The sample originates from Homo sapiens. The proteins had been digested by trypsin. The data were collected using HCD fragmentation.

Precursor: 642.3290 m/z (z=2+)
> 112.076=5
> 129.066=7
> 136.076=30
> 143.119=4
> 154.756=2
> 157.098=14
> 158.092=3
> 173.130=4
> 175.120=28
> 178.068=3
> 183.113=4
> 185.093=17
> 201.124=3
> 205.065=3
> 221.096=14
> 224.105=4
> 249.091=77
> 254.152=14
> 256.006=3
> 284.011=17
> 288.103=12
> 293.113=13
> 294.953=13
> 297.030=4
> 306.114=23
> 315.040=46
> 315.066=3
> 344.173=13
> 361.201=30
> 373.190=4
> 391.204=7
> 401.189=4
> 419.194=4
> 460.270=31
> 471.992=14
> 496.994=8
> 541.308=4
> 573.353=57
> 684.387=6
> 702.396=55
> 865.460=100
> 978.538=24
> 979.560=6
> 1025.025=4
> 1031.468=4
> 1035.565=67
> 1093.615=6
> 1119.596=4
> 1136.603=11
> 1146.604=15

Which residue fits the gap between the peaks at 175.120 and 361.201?
The gap comes to 186.081. The residue that fits is tryptophan (W), residue mass 186.079.

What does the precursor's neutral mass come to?
Evaluating 2 × (m/z − 1.00728) gives 1282.643 Da.

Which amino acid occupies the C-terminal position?
The residue is arginine (R).

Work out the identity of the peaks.
175.120,y(1)
361.201,y(2)
460.270,y(3)
573.353,y(4)
702.396,y(5)
865.460,y(6)
978.538,y(7)
1035.565,y(8)
249.091,b(2)
306.114,b(3)
419.194,b(4)
158.092,y(1)-NH3
344.173,y(2)-NH3
684.387,y(5)-H2O
1119.596,y(9)-NH3
185.093,b(2)-CH4SO
288.103,b(3)-H2O
401.189,b(4)-H2O
221.096,a(2)
391.204,a(4)
293.113,int(YE)
136.076,imm. Y

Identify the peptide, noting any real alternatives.
M[+15.9949]TGLYELVWR
Probability: 99%
Next best: -

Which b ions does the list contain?
b2, b3 and b4.

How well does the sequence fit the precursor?
Compared with the calculated m/z (642.3263), the error amounts to +4.2 ppm.